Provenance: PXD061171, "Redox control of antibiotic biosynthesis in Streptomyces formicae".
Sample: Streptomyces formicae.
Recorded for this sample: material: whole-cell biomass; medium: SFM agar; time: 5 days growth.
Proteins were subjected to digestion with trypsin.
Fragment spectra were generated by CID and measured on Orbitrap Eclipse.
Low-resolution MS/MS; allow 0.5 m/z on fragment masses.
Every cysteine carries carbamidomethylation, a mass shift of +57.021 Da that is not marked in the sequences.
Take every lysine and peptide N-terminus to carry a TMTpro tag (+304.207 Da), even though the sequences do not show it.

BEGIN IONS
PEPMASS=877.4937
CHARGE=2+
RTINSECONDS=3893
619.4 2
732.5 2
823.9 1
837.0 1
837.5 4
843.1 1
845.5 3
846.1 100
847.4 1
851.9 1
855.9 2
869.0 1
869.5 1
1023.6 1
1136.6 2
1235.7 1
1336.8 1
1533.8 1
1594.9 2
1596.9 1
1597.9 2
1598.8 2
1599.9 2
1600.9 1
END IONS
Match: NTVIIM(+15.99)TTNLGTR
Assignment confidence: 90%
Mods: oxidation on M6
Explained intensity: 2%
Bond coverage: 1 of 12
Neutral mass: 1752.973 Da
Stretches of unproven order: N1-I5, M6-R13
Assignments:
mz,ion
845.5,b5